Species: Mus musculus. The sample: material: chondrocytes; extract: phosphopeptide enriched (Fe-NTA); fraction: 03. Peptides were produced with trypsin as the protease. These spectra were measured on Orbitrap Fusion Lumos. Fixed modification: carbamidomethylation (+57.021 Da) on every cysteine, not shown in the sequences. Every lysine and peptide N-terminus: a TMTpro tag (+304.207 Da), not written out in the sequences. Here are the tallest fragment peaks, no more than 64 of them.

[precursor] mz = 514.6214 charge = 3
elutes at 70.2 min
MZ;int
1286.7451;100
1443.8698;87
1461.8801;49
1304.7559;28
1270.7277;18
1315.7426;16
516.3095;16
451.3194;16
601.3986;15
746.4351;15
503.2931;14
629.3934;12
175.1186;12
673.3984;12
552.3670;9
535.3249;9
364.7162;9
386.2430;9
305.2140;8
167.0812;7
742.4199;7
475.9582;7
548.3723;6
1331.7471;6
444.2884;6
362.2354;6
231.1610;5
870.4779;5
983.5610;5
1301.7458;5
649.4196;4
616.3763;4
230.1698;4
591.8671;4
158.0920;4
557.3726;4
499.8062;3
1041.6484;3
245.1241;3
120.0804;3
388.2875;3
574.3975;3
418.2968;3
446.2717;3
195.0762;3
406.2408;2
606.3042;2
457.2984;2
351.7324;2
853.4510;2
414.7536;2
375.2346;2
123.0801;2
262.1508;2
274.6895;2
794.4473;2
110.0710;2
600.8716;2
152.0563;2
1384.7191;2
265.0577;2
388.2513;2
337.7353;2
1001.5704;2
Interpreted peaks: y5 at 503.2931 | y1 at 175.1186 | y7 at 673.3984 | b8-H3PO4^2 at 535.3249 | b4-H3PO4^2 at 386.2430 | tag ion at 305.2140 | y8-H3PO4 at 742.4199 | b1^2 at 231.1610 | y9-H3PO4 at 870.4779 | y10-H3PO4 at 983.5610 | y6 at 616.3763 | b9-H3PO4^2 at 591.8671 | y1-NH3 at 158.0920 | b2-NH3 at 557.3726 | b7-H3PO4^2 at 499.8062 | y2-NH3 at 245.1241 | b2 at 574.3975 | y4 at 446.2717 | b3^2 at 351.7324 | b5-H3PO4^2 at 414.7536 | y3 at 375.2346 | y2 at 262.1508
Sequence: RIQS(+79.97)GLGALSR
Posterior probability: 0.99
Other contenders: none in contention
Mods: phosphorylation on S4
Chemical formula: C56[13C]7H114N19[15N]2O21P
Calculated mass: 1540.8411 Da
Intensity explained: 20%
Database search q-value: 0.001
Taxon: Mus musculus